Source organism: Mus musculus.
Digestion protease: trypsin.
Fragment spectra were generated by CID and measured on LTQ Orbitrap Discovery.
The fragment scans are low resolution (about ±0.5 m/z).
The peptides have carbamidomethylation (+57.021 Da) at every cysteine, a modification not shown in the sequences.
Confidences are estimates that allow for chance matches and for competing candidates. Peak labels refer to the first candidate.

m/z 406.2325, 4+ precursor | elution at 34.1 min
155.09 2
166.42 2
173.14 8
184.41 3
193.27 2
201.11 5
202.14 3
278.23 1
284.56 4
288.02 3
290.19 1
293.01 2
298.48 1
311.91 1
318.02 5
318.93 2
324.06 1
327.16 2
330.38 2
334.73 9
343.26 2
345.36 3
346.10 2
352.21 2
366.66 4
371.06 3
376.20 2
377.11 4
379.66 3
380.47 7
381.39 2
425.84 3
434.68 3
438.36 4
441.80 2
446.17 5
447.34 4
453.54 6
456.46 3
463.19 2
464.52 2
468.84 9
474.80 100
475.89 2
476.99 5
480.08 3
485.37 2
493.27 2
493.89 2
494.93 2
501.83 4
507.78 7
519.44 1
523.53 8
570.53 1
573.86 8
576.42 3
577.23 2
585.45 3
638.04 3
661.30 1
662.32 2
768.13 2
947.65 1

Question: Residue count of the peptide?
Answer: The peptide is 15 residues long.

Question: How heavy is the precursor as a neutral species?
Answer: Applying (m/z − 1.00728) × 4 yields 1620.901 Da.

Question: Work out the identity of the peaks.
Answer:
- y4+, 446.17
- y8++, 438.36
- y10++, 523.53
- y11++, 573.86
- y12++, 638.04
- y13+++, 474.80
- b2+, 201.11
- y13-H2O+++, 468.84
- a2+, 173.14

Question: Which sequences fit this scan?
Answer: TVM(+15.99)KTGLDSVKSALR
Estimated probability: 99%

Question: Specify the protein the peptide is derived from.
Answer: Ryanodine receptor 2 (Ryr2, E9Q401), residues 3043 to 3057.

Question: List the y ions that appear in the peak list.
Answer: y4, y8, y10, y11, y12 and y13.

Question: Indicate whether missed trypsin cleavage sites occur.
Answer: Missed sites: 2, after K4 and K11.

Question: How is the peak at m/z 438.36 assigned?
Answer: What appears at m/z 438.36 is y8++, namely the last 8 residues (DSVKSALR), charge 2+.